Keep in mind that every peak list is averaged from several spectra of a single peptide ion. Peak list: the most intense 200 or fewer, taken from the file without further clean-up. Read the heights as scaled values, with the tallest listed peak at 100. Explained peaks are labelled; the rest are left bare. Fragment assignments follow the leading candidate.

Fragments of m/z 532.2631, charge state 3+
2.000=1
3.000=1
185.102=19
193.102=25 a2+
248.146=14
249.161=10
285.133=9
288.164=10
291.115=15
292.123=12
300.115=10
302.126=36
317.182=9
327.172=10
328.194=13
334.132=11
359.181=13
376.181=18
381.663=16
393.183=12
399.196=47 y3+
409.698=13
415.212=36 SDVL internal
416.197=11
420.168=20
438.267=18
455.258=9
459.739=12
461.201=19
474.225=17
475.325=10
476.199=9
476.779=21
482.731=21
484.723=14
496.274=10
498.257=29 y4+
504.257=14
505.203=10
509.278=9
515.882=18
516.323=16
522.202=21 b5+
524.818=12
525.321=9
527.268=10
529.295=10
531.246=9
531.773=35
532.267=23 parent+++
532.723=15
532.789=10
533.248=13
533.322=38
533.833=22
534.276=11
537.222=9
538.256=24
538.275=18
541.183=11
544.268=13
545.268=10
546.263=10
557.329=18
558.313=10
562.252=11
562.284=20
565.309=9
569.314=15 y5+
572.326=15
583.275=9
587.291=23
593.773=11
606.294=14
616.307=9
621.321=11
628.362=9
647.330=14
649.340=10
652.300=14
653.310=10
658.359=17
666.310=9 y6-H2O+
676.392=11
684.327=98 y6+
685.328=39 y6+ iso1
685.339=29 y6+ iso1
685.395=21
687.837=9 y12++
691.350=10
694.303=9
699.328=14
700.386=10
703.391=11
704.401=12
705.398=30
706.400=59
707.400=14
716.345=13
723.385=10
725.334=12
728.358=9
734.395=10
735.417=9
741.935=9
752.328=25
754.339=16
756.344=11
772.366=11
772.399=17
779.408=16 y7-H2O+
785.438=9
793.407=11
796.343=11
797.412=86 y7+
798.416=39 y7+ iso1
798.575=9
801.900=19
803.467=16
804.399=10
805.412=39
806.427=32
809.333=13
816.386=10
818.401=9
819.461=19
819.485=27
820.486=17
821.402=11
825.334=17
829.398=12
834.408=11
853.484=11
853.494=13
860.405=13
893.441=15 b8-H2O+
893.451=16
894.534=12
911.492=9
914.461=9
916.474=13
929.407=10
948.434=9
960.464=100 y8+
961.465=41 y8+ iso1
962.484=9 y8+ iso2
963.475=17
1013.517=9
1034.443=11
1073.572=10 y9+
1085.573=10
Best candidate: GYSDVLYLDAVHDK, very high
Calculated monoisotopic mass: 1593.7675 Da

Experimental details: Source organism: Zea mays. Fragmentation was done with CID.